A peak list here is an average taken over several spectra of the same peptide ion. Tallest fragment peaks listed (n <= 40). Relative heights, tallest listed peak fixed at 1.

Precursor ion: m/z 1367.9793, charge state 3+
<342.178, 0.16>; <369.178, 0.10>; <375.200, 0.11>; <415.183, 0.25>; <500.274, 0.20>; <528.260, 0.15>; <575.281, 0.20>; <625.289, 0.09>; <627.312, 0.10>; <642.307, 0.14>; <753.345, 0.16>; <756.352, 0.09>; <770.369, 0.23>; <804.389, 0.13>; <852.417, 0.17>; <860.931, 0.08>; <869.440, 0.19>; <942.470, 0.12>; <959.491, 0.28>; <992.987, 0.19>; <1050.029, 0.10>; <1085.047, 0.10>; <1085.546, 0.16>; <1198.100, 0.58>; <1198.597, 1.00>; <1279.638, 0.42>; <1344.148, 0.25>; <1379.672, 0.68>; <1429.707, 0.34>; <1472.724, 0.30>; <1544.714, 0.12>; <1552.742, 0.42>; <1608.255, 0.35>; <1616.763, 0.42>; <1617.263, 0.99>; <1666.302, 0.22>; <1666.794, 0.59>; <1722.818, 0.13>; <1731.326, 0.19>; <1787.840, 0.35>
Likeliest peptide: IEDGINQVQ[+0.9840]C[+57.0215]SVAEYPEAITYLLEQYDRVEAEEAR
Certainty: 80%
Close rivals: IEDGIN[+0.9840]QVQC[+57.0215]SVAEYPEAITYLLEQYDRVEAEEAR [15%]
Localization is not certain.
Species: Escherichia coli
Annotation under the best match: int(NQV) (342.178); y3 (375.200); b4 (415.183); y5 (575.281); b6-NH3 (625.289); b6 (642.307); b7-NH3 (753.345); b7 (770.369); y13(2+) (804.389); b8-NH3 (852.417); y14(2+) (860.931); b8 (869.440); y15(2+) (942.470); y8 (959.491); y16(2+) (992.987); y18(2+) (1085.047); y18(2+) iso1 (1085.546); y20(2+) (1198.100); y20(2+) iso1 (1198.597); y21(2+) (1279.638); y22(2+) (1344.148); y23(2+) (1379.672); y25(2+) (1472.724); b14 (1544.714); y26(2+) (1552.742); y27-H2O(2+) (1608.255); y27(2+) (1617.263); y28(2+) (1666.794); y30(2+) (1787.840)

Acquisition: The sample is from Escherichia coli. Ion dissociation was performed by HCD.